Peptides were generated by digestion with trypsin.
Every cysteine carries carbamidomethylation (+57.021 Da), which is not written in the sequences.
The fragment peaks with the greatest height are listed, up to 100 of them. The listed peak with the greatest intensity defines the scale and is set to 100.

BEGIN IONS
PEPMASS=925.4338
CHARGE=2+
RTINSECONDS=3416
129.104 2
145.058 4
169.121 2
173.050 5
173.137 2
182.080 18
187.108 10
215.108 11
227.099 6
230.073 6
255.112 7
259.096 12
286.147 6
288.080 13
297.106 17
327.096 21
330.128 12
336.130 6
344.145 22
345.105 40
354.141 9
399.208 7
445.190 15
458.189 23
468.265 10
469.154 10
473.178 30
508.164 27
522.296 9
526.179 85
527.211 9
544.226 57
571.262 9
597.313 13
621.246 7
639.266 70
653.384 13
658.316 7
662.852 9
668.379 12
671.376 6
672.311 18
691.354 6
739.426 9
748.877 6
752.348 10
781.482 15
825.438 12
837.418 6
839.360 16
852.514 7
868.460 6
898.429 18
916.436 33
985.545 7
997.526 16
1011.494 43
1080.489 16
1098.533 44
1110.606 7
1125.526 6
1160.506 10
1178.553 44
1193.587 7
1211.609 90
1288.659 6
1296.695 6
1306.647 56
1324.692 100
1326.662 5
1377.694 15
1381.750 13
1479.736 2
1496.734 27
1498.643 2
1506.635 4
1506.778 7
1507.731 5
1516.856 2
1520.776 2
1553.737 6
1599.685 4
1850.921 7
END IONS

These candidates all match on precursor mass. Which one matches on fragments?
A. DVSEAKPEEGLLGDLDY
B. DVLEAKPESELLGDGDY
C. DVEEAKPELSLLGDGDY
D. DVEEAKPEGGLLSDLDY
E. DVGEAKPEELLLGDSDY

DVEEAKPELSLLGDGDY, listed as C. The number of matched b and y ions is 4 for A, 17 for B, 28 for C, 14 for D and 4 for E.

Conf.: 0.99
Matched peaks: 182.080 = y1 +Y | 297.106 = y2 +D | 354.141 = y3 +G | 469.154 = y4 +D | 526.179 = y5 +G | 639.266 = y6 +L | 752.348 = y7 +L | 839.360 = y8 +S | 1178.553 = y11 +PEL | 1306.647 = y12 +K | 1377.694 = y13 +A | 1506.778 = y14 +E | 215.108 = b2 +DV | 344.145 = b3 +E | 473.178 = b4 +E | 544.226 = b5 +A | 672.311 = b6 +K | 898.429 = b8 +PE | 1011.494 = b9 +L | 1098.533 = b10 +S | 1211.609 = b11 +L | 1324.692 = b12 +L | 662.852 = b12^2+ | 1381.750 = b13 +G | 691.354 = b13^2+ | 1496.734 = b14 +D | 748.877 = b14^2+ | 1553.737 = b15 +G | 336.130 = y3-H2O | 508.164 = y5-H2O | 621.246 = y6-H2O | 1160.506 = y11-H2O | 1288.659 = y12-H2O | 1080.489 = b10-H2O | 1193.587 = b11-H2O | 597.313 = b11-H2O^2+ | 1479.736 = b14-NH3 | 187.108 = a2 | 445.190 = a4 | 1296.695 = a12 | 916.436 = parent-H2O^2+ | 227.099 = int. PE | 230.073 = int. GDG | 259.096 = int. EE | 288.080 = int. DGD | 330.128 = int. EEA | 345.105 = int. GDGD | 653.384 = int. PELSLL